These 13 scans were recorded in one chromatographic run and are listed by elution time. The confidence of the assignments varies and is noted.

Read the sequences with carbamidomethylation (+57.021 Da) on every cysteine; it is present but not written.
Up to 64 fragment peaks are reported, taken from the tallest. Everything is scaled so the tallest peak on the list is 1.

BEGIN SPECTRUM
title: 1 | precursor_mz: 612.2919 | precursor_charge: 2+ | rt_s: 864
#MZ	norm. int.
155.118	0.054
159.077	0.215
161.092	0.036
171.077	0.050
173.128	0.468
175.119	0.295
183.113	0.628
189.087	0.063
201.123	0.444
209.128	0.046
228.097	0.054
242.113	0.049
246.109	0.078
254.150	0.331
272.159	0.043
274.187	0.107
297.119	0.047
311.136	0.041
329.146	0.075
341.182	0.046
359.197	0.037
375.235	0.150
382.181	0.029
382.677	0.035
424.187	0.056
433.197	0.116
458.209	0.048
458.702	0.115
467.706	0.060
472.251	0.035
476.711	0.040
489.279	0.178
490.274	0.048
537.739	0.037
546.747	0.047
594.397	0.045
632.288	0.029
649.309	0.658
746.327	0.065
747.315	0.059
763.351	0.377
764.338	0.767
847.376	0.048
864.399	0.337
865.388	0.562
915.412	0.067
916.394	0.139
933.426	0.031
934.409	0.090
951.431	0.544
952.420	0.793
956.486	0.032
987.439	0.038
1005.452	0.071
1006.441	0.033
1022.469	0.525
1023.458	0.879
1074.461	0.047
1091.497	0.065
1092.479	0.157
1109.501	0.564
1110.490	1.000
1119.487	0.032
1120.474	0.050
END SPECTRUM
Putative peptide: ISAMAFENGQR
Estimated probability: 0.25
Other contenders: nothing close
Assignments:
175.12,y1
952.42,y8
476.71,y8(2+)
1023.46,y9
1110.49,y10
201.12,b2
272.16,b3
864.40,b8
934.41,y8-18
467.71,y8-18(2+)
1005.45,y9-18
1006.44,y9-17
1092.48,y10-18
546.75,y10-18(2+)
183.11,b2-18
254.15,b3-18
847.38,b8-17
173.13,a2
159.08,internal SA
Probable second peptide in the scan: ISASTNCNTVR, 2+, precursor 611.80. Ions: y2 274.19, y3 375.24, y5 649.31, y6 763.35, y8 951.43, y9 1022.47, y10 1109.50

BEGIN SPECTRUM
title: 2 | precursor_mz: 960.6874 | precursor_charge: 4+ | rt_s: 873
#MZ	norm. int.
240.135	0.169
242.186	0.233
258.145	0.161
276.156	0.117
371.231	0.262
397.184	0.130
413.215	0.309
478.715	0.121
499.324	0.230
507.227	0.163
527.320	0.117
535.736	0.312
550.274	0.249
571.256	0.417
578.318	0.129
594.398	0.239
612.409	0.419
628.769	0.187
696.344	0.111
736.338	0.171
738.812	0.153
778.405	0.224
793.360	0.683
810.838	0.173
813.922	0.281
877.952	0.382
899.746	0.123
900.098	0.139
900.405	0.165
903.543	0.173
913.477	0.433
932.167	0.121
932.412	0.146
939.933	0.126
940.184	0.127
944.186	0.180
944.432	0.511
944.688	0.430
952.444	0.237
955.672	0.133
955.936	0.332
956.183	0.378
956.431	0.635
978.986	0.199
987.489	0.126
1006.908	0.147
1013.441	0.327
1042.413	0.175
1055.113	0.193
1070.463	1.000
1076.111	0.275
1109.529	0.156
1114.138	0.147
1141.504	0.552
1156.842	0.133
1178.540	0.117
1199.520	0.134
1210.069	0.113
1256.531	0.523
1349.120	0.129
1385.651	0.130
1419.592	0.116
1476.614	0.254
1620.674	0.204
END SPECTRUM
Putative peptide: IKEKLPGHHDQSGQAQAM(+15.99)GGM(+15.99)GSGYDGGGYGGEHHEK
Estimated probability: 0.90
Other contenders: nothing close
Assignments:
276.16,y2
413.22,y3
550.27,y4
736.34,y6
793.36,y7
397.18,y7(2+)
956.43,y8
478.72,y8(2+)
1013.44,y9
507.23,y9(2+)
1070.46,y10
535.74,y10(2+)
932.41,y36(4+)
242.19,b2
371.23,b3
499.32,b4
612.41,b5
903.54,b8
578.32,b10(2+)
778.41,b14(2+)
813.92,b15(2+)
877.95,b16(2+)
913.48,b17(2+)
696.34,b20(3+)
258.15,y2-18
594.40,b5-18
956.18,precursor-18(4+)

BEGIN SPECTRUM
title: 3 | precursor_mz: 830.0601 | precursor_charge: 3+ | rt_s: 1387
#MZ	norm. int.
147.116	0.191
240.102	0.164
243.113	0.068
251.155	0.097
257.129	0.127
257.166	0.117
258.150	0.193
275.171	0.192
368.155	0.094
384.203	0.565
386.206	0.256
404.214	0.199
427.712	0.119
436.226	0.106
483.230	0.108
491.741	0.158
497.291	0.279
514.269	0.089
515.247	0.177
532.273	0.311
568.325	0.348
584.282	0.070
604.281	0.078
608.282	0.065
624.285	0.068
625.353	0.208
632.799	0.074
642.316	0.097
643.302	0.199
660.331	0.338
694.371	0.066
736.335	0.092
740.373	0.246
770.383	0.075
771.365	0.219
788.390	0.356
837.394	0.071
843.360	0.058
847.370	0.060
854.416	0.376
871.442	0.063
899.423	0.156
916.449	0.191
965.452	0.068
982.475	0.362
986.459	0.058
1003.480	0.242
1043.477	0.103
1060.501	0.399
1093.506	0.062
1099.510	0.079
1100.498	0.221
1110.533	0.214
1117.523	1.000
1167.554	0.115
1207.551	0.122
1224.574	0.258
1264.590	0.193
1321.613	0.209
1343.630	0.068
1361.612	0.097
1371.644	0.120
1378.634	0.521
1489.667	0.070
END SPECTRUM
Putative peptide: VFHLAGNNQQGGFGGSQQQQEQK with an M+1 precursor
Estimated probability: 0.90
Other contenders: nothing close
Assignments:
275.17,y2
404.21,y3
532.27,y4
660.33,y5
788.39,y6
916.45,y7
1003.48,y8
1060.50,y9
1117.52,y10
1264.59,y11
632.80,y11(2+)
1321.61,y12
1378.63,y13
384.20,b3
497.29,b4
568.33,b5
386.21,y3-18
515.25,y4-17
642.32,y5-18
643.30,y5-17
770.38,y6-18
771.37,y6-17
899.42,y7-17
986.46,y8-17
1043.48,y9-17
1099.51,y10-18
1100.50,y10-17
624.29,y11-17(2+)
1361.61,y13-17
1489.67,y14-17

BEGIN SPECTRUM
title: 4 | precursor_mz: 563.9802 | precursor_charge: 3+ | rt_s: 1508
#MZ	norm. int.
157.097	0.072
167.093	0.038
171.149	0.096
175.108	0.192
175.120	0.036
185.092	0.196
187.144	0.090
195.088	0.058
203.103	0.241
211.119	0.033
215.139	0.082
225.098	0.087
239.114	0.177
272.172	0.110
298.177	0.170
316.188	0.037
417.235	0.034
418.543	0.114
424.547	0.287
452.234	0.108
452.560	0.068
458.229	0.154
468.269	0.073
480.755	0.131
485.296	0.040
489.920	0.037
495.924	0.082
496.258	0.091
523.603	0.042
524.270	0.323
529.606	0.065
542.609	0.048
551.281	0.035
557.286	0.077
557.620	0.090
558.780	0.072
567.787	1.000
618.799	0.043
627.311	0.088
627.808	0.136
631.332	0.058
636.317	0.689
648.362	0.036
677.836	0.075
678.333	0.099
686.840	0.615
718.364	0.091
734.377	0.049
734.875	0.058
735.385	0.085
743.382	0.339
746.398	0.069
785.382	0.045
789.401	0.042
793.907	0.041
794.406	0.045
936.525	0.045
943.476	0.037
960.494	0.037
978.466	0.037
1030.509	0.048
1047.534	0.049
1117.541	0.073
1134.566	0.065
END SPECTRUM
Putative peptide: VVSGPGEKPMIVVSYK
Estimated probability: 0.40
Other contenders: nothing close
Assignments:
298.18,y5(2+)
936.53,y8
746.40,y14(2+)
417.24,b9-18(2+)
171.15,a2

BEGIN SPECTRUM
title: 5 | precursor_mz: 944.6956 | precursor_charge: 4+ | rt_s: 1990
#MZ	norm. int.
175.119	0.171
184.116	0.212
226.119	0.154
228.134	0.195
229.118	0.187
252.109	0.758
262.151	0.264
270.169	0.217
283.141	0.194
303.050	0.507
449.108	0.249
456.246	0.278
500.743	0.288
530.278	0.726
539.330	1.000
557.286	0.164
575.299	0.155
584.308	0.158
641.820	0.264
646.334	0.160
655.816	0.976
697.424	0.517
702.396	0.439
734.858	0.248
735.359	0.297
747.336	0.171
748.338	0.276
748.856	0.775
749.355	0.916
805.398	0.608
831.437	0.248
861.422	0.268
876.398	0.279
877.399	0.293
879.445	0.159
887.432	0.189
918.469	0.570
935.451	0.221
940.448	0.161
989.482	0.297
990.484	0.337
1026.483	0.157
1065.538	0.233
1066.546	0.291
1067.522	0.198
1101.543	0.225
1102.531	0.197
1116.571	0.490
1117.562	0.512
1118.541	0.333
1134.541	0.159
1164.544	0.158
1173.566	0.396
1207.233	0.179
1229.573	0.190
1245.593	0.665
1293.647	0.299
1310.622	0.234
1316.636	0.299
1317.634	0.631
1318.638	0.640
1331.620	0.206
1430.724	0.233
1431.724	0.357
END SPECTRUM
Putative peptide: no peptide assigned

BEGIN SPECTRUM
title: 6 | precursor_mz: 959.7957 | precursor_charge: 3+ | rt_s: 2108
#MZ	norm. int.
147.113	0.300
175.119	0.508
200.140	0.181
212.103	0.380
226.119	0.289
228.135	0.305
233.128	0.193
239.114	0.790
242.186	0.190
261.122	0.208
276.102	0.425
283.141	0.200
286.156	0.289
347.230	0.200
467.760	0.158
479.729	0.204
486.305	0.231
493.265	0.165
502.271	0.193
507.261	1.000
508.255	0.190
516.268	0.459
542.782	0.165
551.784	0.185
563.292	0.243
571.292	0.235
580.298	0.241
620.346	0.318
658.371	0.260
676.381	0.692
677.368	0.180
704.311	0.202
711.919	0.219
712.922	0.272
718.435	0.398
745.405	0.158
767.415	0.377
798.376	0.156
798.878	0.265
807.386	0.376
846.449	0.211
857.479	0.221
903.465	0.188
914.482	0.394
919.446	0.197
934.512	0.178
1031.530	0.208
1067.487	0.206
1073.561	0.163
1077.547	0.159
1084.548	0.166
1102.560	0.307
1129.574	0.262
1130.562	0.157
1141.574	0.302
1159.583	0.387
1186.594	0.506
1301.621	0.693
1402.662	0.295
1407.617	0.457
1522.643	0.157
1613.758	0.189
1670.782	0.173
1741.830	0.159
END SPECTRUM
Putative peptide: no confident match

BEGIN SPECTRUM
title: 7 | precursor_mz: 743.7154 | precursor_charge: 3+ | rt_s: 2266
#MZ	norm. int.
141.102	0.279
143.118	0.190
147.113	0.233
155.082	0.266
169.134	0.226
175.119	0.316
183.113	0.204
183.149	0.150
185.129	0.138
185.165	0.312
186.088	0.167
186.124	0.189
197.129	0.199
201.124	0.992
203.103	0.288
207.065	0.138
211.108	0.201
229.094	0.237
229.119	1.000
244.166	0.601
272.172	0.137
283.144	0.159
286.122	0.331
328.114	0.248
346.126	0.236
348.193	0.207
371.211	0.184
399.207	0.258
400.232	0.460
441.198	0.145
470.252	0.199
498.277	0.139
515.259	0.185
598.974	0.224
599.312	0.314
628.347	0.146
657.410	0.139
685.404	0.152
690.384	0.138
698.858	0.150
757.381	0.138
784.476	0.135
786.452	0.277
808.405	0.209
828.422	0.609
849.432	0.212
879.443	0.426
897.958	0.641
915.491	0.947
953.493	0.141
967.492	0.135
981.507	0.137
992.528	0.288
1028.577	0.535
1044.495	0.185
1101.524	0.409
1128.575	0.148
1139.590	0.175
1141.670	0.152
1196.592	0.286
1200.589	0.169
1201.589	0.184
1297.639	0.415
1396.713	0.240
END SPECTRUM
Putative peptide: unknown

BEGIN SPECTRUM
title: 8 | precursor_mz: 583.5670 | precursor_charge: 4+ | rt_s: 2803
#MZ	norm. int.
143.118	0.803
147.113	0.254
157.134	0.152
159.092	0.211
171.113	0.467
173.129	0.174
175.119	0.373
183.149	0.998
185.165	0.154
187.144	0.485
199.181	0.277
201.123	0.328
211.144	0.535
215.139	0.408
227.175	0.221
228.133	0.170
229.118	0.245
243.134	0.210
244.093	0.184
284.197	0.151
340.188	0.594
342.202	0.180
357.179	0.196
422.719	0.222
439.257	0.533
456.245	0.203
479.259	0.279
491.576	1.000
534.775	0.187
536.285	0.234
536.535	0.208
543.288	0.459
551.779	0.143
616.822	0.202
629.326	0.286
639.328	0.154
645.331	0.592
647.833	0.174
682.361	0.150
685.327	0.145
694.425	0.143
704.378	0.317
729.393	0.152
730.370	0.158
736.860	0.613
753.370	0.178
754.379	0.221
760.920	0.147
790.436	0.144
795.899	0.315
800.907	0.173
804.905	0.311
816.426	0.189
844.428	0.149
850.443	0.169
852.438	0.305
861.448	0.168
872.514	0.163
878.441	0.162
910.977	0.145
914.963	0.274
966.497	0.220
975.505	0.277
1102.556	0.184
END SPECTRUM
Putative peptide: IDQVINQLLNDFKEGTVKEK
Estimated probability: 0.90
Other contenders: nothing close
Assignments:
147.11,y1
790.44,y7
647.83,y11(2+)
704.38,y12(2+)
760.92,y13(2+)
229.12,b2
357.18,b3
456.25,b4
914.96,b16(2+)
639.33,y11-17(2+)
816.43,y14-17(2+)
201.12,a2

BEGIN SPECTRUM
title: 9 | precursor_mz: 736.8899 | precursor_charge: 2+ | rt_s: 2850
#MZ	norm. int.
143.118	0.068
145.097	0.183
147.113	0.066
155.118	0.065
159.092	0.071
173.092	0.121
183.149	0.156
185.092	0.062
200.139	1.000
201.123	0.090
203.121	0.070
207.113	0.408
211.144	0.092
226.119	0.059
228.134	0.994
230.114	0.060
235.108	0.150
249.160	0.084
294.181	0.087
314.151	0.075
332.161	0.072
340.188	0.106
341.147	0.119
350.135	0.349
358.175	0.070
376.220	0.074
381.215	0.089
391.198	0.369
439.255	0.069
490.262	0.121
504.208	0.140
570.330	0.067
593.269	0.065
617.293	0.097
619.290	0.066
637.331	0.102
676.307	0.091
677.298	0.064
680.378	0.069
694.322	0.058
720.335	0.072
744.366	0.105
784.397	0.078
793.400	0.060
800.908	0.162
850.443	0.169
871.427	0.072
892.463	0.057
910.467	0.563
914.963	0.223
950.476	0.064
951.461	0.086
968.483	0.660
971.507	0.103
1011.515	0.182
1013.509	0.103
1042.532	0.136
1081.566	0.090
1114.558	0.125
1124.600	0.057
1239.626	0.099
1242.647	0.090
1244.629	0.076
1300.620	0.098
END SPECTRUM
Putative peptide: MVSIGSSLYVFGGR
Estimated probability: 0.45
Other contenders: nothing close
Assignments:
1042.53,y10
1242.65,y12
968.48,y9-17
203.12,a2
Probable second peptide in the scan: SFDLTPQDYIFK, 2+, precursor 737.37. Ions: y1 147.11, b2 235.11, y2 294.18, b3 350.14, y4 570.33, y7 910.47, y8 1011.52, y9 1124.60, y10 1239.63

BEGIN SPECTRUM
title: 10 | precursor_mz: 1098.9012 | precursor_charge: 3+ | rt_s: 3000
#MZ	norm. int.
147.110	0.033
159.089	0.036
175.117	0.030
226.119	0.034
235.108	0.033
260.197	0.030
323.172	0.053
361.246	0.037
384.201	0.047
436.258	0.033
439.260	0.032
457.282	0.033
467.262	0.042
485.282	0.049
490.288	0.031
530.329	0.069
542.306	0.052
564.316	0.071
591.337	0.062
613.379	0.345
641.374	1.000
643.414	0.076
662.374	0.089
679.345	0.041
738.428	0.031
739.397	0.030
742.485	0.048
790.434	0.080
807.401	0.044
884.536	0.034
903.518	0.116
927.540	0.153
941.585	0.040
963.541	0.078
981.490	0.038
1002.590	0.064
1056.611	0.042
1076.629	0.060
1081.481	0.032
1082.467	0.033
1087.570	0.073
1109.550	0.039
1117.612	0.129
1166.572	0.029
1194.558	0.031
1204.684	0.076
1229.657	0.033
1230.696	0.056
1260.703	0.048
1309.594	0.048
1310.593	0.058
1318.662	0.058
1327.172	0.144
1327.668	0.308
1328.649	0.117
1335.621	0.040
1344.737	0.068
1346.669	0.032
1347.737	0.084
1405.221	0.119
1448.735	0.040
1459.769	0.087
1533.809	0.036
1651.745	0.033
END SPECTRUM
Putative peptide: no reliable match

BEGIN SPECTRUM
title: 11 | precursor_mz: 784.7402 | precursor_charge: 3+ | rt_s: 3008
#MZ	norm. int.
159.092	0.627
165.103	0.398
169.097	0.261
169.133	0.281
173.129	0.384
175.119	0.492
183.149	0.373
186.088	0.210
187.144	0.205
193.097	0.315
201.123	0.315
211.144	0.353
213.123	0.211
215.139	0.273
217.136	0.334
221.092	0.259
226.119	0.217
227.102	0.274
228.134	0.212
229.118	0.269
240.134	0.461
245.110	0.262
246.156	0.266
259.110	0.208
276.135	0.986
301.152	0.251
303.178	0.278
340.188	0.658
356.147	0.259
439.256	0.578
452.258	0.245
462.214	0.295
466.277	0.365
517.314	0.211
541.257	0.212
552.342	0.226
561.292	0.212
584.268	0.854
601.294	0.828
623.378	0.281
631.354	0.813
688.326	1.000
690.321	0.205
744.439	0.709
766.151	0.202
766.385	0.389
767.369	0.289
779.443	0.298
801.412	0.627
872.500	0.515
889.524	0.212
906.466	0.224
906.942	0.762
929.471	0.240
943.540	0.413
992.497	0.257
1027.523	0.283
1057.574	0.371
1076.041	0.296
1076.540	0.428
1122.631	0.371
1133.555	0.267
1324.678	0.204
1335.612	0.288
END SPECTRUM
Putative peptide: unidentified

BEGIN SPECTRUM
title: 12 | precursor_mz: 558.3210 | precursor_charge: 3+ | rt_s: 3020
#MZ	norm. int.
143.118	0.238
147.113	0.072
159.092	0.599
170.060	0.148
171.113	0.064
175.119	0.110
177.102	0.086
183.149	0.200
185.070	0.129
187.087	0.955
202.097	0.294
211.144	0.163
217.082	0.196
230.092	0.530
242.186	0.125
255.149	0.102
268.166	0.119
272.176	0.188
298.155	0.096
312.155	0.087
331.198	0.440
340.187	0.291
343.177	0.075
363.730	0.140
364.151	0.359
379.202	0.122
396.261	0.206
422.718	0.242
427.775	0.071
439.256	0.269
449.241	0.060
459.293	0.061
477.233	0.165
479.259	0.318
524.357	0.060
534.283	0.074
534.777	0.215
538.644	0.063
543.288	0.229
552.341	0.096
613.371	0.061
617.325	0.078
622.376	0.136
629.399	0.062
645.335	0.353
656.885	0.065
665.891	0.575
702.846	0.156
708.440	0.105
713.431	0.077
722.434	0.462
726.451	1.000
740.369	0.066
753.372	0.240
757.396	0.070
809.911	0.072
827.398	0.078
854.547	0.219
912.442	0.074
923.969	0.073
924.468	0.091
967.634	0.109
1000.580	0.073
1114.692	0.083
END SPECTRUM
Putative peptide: none found

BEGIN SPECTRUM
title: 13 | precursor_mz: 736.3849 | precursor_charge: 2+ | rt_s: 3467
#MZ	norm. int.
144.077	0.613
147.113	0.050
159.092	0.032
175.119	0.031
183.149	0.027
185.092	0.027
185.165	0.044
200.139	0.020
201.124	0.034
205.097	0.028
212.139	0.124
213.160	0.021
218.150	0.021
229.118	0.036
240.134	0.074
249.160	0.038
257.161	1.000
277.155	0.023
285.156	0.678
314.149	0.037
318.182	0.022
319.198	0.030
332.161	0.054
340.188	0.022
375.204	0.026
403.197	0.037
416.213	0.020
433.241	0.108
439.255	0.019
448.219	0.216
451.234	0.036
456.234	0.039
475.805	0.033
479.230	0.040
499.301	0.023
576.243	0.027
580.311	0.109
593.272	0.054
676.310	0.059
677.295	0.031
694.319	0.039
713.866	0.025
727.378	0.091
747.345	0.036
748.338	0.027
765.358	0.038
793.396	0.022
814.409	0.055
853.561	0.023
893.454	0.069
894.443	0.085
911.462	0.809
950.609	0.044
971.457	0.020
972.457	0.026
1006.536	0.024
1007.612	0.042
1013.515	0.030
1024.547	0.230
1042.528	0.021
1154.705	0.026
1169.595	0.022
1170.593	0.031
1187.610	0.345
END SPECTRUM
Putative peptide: unassigned

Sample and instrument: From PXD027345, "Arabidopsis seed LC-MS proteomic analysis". The sample was taken from Arabidopsis thaliana. The study follows total protein levels in Arabidopsis seeds at five physiological stages of germination: dry seed and 6, 26, 48 and 72 hours after imbibition, each in three biological replicates. The proteome was compared with total and polysome-associated mRNA from the same extracts to test whether changes in polysome association precede changes in protein abundance. Peptides were produced with trypsin as the protease. Instrument: Q Exactive HF, HCD.